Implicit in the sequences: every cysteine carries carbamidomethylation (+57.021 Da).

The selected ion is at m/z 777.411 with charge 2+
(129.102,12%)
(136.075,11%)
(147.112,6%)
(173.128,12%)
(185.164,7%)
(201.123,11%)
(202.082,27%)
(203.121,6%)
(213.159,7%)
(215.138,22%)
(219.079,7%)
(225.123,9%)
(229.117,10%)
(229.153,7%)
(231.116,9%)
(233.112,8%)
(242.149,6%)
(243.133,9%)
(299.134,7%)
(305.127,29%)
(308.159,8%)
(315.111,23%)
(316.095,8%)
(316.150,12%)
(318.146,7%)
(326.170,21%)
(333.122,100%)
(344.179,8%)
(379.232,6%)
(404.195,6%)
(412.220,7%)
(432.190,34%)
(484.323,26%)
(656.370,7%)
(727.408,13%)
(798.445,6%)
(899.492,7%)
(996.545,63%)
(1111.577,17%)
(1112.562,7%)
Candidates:
1. ELTVDPTAAGDVRPI (confident, 99%)
Mods: none
Formula: C67H112N18O24
Calculated mass: 1552.8097 Da
Bond coverage: 10 of 14
Source protein: Kinesin-like protein KIF2A (KIF2A, O00139)
Protein positions: 552-566
Order not shown by the fragments: E1-L2, G10-D11, V12-R13, P14-I15
Ion assignments: 996.545 [y10+], 484.323 [y4+], 215.138 [a2+], 326.170 [b3-H2O+], 1111.577 [y11+], 727.408 [y7+], 316.150 [int. TVD], 243.133 [b2+], 225.123 [b2-H2O+], 344.179 [b3+], 229.153 [y2+], 656.370 [y6+], 899.492 [y9+], 798.445 [y8+]

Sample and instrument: The analysed material came from Homo sapiens. Sample conditions: clinical group: rheumatoid arthritis; material: CD14+ monocytes; treatment: tocilizumab; time: 4 months; method: LC-MS/MS Q Exactive. Fragmentation used: HCD.